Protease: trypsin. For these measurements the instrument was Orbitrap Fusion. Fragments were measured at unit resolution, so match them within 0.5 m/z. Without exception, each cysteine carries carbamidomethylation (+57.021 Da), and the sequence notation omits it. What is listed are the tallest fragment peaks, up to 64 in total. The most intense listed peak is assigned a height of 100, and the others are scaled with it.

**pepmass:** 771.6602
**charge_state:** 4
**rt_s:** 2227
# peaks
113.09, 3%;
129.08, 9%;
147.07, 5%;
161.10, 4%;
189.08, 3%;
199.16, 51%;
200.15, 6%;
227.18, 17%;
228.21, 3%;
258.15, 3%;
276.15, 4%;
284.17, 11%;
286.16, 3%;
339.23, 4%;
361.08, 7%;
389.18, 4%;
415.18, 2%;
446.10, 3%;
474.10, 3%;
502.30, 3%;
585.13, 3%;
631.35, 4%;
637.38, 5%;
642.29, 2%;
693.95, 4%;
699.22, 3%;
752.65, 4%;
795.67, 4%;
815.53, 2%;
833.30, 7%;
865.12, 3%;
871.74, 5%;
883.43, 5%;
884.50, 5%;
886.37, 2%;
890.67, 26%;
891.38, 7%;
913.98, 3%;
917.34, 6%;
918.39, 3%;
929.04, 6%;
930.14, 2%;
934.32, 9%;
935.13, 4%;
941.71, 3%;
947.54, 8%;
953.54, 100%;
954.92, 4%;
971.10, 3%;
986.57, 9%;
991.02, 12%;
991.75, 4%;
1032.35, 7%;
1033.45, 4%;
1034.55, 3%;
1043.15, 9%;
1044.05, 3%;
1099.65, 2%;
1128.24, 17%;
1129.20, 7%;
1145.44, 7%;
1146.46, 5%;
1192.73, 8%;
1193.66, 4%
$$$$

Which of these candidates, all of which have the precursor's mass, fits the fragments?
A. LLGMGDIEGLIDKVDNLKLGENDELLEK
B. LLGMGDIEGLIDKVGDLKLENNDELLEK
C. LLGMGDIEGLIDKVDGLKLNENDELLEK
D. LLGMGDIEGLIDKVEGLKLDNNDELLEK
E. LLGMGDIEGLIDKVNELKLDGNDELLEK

(E)

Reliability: almost certain, 99%
Fragment assignments: {"129.08": "y1-H2O", "147.07": "y1", "199.16": "a2", "227.18": "b2", "276.15": "y2", "284.17": "b3", "389.18": "y3", "415.18": "b4", "502.30": "y4", "631.35": "y5", "815.53": "y14++", "886.37": "b9", "890.67": "y24+++", "917.34": "y8", "918.39": "y8 M+1", "929.04": "y16++", "934.32": "y25+++", "953.54": "y26+++", "986.57": "y17++", "991.02": "y27+++", "1032.35": "y9", "1033.45": "y9 M+1", "1043.15": "y18++", "1099.65": "y19++", "1128.24": "y20++", "1145.44": "y10", "1146.46": "y10 M+1", "1192.73": "y21++"}